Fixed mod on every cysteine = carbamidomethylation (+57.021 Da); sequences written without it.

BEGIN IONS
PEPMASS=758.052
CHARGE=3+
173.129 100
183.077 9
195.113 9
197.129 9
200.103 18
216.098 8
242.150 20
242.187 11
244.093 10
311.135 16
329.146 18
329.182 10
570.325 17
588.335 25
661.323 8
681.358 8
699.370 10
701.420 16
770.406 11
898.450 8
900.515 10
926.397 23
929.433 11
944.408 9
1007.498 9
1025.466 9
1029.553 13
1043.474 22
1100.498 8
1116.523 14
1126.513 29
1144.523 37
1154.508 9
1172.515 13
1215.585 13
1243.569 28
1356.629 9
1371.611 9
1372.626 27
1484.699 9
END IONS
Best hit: SLQDEERANTVEAQLKEAQL
Conf.: fairly high, 90%
Mods: none; Monoisotopic mass: 2271.1343 Da; Explained intensity: 70%; Bond coverage: 8 of 19; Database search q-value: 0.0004; Neutral mass: 2271.134 Da; Peptide ends: one end was not made by the enzyme; Order not shown by the fragments: S1-Q3, D4-A8, A13-Q14, K16-L20
Explained peaks: 588.335 is y5; 701.420 is y6; 900.515 is y8; 1029.553 is y9; 329.182 is b3; 929.433 is b8; 1043.474 is b9; 1144.523 is b10; 1372.626 is b12; 242.150 is y2-H2O; 570.325 is y5-H2O; 699.370 is y13-NH3^2; 1025.466 is b9-H2O; 1126.513 is b10-H2O; 898.450 is b16-NH3^2; 173.129 is a2; 1116.523 is a10; 200.103 is internal AQ; 216.098 is internal NT; 242.187 is internal LK; 244.093 is internal QD; 311.135 is internal EAQ-H2O; 329.146 is internal EAQ

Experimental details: Sample origin: Caenorhabditis elegans. Recorded for this sample: strain: syp-4::ha(ie29); gfp::cosa-1(meIs8); genotype: HA-tagged SYP-4, GFP-tagged COSA-1; material: meiotic nuclei from germline; time: young adult (48 hours after L1); medium: peptone-enriched nematode growth medium with E. coli OP50; treatment: bait: anti-HA antibody (SYP-4::HA); extract: anti-HA immunoprecipitation, in-gel digestion. The proteins underwent chymotrypsin digestion.